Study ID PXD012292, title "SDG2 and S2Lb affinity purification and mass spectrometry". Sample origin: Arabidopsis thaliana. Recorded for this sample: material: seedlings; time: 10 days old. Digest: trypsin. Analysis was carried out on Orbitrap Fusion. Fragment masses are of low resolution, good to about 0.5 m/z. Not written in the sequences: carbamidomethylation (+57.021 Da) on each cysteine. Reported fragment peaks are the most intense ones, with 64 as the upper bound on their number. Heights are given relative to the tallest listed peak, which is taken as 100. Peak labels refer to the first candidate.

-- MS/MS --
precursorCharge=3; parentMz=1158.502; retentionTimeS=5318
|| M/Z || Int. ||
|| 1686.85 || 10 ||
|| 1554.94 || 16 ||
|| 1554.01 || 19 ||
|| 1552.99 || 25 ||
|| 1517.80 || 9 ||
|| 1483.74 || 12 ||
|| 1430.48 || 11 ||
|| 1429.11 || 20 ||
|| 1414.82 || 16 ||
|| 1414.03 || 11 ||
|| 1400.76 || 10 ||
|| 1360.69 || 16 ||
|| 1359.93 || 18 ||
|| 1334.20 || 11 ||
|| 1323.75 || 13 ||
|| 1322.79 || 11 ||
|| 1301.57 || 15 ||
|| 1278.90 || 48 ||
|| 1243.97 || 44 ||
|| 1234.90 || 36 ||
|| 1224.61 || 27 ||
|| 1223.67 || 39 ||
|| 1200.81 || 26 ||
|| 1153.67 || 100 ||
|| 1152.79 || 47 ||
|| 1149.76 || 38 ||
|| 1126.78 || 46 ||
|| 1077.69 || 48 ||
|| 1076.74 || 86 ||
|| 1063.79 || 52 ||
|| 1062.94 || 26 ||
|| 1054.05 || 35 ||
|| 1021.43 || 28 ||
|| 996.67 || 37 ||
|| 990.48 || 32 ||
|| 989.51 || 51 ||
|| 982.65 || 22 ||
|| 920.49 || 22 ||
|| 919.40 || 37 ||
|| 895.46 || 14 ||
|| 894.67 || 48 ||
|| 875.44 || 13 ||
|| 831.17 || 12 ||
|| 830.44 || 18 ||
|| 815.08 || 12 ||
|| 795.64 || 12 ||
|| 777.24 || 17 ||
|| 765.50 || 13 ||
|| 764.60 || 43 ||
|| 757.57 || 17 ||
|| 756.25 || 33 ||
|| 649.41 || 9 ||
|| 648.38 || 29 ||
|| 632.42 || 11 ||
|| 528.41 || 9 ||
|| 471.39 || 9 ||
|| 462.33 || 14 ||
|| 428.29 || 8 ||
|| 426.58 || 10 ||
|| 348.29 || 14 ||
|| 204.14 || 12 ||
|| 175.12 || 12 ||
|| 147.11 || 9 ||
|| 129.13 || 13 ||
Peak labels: 129.13: y1-18, 147.11: y1, 175.12: a2, 204.14: y2, 348.29: y4, 462.33: y5, 648.38: y6, 649.41: y6 M+1, 756.25: b7, 764.60: b13^2, 875.44: y8-17, 894.67: b15^2, 919.40: b8, 920.49: b8 M+1, 989.51: y9, 990.48: y9 M+1, 996.67: b17^2, 1076.74: b18^2 or y10, 1152.79: precursor-18^3, 1223.67: y11, 1224.61: y11 M+1, 1322.79: y12, 1359.93: y23^2, 1414.03: b24^2, 1686.85: y15
Top candidate: DSIDSTHYPVFHQMEGFCVFSPEDWNGSGK (prob. 0.98)
Chemical formula: C154H213N39O50S2
Intensity explained: 43%
Backbone bonds with an ion: 13 of 29
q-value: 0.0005
Neutral mass: 3472.484 Da
Order not shown by the fragments: D1-H7, P9-Q13, M14-E15, G16-F17, F20-S21, P22-D24, G27-S28